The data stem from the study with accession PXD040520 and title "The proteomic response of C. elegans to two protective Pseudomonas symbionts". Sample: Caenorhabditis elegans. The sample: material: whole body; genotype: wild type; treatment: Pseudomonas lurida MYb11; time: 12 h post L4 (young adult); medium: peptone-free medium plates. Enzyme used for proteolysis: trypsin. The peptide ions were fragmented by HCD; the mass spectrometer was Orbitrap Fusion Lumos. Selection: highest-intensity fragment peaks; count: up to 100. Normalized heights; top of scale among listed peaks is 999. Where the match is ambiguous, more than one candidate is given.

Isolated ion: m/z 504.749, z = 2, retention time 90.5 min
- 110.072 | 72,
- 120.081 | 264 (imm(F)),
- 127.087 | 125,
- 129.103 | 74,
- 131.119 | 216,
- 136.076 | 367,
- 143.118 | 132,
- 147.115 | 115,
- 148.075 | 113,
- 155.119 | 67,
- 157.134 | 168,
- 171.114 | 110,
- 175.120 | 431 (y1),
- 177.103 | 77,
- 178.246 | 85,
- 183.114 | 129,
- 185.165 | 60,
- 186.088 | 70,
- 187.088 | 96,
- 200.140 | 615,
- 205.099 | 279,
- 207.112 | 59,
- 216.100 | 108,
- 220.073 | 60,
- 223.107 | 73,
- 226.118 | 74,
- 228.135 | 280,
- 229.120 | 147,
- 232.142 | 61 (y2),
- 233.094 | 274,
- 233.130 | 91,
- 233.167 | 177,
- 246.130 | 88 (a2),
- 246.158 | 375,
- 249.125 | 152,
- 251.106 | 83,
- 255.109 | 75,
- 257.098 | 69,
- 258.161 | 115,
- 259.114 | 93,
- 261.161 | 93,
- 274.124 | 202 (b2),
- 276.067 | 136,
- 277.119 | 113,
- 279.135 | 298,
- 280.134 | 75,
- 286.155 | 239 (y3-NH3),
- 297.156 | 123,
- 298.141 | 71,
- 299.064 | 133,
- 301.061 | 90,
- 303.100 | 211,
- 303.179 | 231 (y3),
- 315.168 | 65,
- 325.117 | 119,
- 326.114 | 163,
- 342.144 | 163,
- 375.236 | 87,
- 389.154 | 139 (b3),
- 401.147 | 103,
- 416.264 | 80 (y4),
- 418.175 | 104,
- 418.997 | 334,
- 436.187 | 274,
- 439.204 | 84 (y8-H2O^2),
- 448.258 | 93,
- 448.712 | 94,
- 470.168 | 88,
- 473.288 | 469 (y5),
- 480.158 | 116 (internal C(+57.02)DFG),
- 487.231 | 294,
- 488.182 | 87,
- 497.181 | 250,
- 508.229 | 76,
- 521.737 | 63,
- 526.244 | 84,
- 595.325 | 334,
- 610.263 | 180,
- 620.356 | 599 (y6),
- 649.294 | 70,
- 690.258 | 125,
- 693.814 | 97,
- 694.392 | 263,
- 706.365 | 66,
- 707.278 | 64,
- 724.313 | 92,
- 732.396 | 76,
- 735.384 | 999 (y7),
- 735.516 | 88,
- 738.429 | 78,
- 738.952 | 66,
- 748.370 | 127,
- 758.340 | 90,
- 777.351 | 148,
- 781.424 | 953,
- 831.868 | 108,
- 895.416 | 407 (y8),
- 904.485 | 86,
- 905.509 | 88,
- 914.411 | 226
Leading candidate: LC(+57.02)DFGIAGR (very strong, 99%)
Molecular formula: C43H69N13O13S
Monoisotopic mass: 1007.4859 Da
Share of listed intensity explained: 26%
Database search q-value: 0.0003
Protein's organism: Caenorhabditis elegans